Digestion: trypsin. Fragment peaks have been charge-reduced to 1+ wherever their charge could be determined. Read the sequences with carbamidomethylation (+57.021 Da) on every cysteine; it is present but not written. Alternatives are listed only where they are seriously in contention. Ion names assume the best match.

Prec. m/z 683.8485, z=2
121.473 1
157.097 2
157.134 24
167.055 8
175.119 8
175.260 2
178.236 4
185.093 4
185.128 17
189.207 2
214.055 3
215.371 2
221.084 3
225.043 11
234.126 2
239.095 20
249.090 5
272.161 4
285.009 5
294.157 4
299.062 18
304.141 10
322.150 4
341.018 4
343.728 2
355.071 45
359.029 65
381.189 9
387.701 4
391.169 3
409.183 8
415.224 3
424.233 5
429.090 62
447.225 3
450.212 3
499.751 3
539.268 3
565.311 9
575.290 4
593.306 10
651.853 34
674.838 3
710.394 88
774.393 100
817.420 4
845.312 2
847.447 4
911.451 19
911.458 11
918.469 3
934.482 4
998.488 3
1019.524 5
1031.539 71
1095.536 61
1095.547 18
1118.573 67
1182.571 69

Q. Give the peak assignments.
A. 175.119 (y1 +R); 450.212 (y3 +M(ox)Q); 774.393 (y6 +PNI); 387.701 (y6(2+)); 911.451 (y7 +H); 998.488 (y8 +S); 499.751 (y8(2+)); 1095.536 (y9 +P); 1182.571 (y10 +S); 185.128 (b2 +AI); 272.161 (b3 +S); 593.306 (b6 +PSH); 710.394 (y6-CH4SO); 934.482 (y8-CH4SO); 1031.539 (y9-CH4SO); 539.268 (y9-H2O(2+)); 1118.573 (y10-CH4SO); 575.290 (b6-H2O); 157.134 (a2); 565.311 (a6); 651.853 (prec-CH4SO(2+)); 674.838 (prec-H2O(2+)); 304.141 (internal PSH-H2O); 322.150 (internal PSH); 409.183 (internal SPSH)

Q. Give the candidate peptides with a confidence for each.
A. AISPSHPNIM(ox)QR (prob. 0.99)

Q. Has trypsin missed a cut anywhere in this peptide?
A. No missed sites.

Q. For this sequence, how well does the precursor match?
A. The error is +0.1 ppm relative to the theoretical m/z of 683.8484.

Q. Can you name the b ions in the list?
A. b2, b3 and b6.

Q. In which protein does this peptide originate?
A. Vacuolar protein sorting-associated protein 26 (LOC113505141, A0A7E5WTK7, Trichoplusia ni), residues 334 to 345.